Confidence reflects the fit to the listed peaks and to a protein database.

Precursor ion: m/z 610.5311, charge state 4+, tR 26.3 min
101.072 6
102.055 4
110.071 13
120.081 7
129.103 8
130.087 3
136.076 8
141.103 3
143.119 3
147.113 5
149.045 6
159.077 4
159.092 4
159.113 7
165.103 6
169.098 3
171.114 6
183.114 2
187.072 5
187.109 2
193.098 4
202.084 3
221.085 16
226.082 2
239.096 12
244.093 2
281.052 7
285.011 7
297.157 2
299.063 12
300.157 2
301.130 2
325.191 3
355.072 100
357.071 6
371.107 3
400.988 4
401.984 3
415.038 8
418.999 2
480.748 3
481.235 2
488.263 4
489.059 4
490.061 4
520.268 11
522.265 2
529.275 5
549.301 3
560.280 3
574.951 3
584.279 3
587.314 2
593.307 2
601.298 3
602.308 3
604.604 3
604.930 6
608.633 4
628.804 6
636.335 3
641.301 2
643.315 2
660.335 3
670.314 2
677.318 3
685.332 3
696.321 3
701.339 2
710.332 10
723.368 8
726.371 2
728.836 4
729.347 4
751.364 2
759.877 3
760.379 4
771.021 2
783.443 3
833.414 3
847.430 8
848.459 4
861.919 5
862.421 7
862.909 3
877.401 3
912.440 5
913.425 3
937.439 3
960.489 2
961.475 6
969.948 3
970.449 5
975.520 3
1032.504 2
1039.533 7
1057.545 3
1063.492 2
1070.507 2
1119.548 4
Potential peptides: {"LGENSDTGFVYHSATHSSSSLSR": "fairly confident"}
Formula: C102H155N31O39
Cleavages seen: 15 of 22
Source protein: Vacuolar cation-transporting ATPase YPK9 (YPK9, Q12697)
Organism: Saccharomyces cerevisiae
Measured neutral mass: 2438.095 Da
Order not shown by the fragments: L1-G2, N4-S5, T15-H16, S19-R23
Assignments:
549.301: y5
636.335: y6 +S
723.368: y7 +S
961.475: y9 +TH
481.235: y9++
1032.504: y10 +A
1119.548: y11 +S
560.280: y11++
628.804: y12++ +H
710.332: y13++ +Y
759.877: y14++ +V
833.414: y15++ +F
861.919: y16++ +G
574.951: y16+++
912.440: y17++ +T
608.633: y17+++
969.948: y18++ +D
1070.507: y20++ +NS
171.114: b2 +LG
300.157: b3 +E
701.339: y13-H2O++
751.364: y14-NH3++
143.119: a2
102.055: E immonium
110.071: H immonium
120.081: F immonium
136.076: Y immonium
760.379: y14++ M+1
862.421: y16++ M+1
970.449: y18++ M+1

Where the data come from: The origin of the sample is Saccharomyces cerevisiae. The sample: material: mitochondria; method: Orbitrap Exploris 480, DDA positive mode. Peptides were produced with trypsin as the protease.